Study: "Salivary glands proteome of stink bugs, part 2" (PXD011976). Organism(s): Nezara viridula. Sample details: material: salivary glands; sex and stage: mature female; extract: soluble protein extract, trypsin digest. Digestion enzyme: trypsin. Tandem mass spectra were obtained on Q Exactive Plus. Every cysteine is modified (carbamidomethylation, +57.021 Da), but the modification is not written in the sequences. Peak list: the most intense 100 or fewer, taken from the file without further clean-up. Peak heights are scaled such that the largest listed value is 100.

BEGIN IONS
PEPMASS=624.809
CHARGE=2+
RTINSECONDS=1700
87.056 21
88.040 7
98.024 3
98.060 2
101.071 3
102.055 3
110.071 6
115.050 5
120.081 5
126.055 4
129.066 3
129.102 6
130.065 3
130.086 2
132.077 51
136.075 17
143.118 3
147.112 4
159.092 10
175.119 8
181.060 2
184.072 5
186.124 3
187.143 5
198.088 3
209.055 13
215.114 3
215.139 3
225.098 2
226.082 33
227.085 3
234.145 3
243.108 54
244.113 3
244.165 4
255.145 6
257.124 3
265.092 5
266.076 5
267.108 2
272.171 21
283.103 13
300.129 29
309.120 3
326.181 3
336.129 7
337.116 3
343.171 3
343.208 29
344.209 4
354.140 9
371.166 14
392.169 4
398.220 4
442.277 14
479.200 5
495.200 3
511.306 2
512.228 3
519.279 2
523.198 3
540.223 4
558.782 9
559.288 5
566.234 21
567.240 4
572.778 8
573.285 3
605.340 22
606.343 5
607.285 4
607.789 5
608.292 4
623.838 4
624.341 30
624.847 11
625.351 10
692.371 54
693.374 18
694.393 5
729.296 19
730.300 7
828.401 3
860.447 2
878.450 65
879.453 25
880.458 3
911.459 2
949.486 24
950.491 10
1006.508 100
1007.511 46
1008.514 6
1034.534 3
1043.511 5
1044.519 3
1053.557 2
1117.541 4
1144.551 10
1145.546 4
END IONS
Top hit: NQGAWSYVAPR
Reliability: confident, 99%
Molecular formula: C56H81N17O16; Share of listed intensity explained: 66%; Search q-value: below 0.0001; Neutral mass: 1247.603 Da; Residues the ladder does not order: N1-Q2
Peak annotations: 87.06 is a1, 101.07 is imm Q, 129.07 is internal-GA, 136.08 is imm Y, 159.09 is imm W, 175.12 is y1, 215.11 is a2, 225.10 is b2-H2O, 226.08 is b2-NH3, 227.09 is b2-NH3 iso1, 243.11 is b2, 244.11 is b2 iso1, 255.15 is y2-NH3, 257.12 is internal-QGA, 272.17 is y2, 283.10 is b3-NH3, 300.13 is b3, 326.18 is y3-NH3, 343.17 is a4, 343.21 is y3, 344.21 is y3 iso1, 354.14 is b4-NH3, 371.17 is b4, 442.28 is y4, 540.22 is b5-NH3, 558.78 is y10-H2O++, 559.29 is y10-H2O++ iso1, 605.34 is y5, 606.34 is y5 iso1, 692.37 is y6, 693.37 is y6 iso1, 860.45 is y7-H2O, 878.45 is y7, 879.45 is y7 iso1, 880.46 is y7 iso2, 949.49 is y8, 950.49 is y8 iso1, 1006.51 is y9, 1007.51 is y9 iso1, 1008.51 is y9 iso2, 1117.54 is y10-NH3